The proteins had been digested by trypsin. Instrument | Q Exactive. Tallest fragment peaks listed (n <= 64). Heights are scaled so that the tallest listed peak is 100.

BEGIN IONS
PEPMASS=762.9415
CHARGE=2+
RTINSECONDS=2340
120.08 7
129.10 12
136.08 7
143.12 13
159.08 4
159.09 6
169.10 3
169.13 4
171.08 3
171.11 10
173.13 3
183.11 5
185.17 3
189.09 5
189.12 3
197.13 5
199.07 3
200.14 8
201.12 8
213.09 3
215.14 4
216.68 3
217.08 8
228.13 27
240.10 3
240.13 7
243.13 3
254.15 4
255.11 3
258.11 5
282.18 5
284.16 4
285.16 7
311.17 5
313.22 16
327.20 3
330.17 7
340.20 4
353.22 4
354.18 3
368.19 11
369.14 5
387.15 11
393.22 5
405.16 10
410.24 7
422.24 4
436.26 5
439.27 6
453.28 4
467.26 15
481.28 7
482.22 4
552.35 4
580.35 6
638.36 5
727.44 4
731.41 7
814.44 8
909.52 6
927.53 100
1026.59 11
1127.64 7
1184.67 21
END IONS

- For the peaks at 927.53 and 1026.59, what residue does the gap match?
  Gap 99.06: valine (V), residue mass 99.07.

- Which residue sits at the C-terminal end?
  Leucine or isoleucine (L/I).

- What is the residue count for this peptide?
  It contains 16 residues.

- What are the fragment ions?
  189.12 is y2, 731.41 is y7, 927.53 is y9, 1026.59 is y10, 1127.64 is y11, 1184.67 is y12, 171.11 is b2, 228.13 is b3, 909.52 is y9-H2O, 481.28 is b6-H2O, 580.35 is b7-H2O, 143.12 is a2, 200.14 is a3, 159.08 is int(GT), 169.13 is int(VP-CO), 173.13 is int(TV-CO), 183.11 is int(TV-H2O), 197.13 is int(VP), 201.12 is int(TV), 254.15 is int(PVG), 285.16 is int(GGIG), 330.17 is int(VET), 353.22 is int(VPVG), 638.36 is int(PVGRVE)

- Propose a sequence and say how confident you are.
  IGGIGTVPVGRVETGI
Confidence: almost certain
Alternatives: none found

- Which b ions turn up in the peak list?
  b2 and b3.

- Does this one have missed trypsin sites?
  1; cleavage was missed after R11.

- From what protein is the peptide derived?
  Elongation factor 1-alpha (AA0117_g7114, A0A177DU31, Alternaria alternata), residues 253 to 268; number of other genes with the same peptide: 11.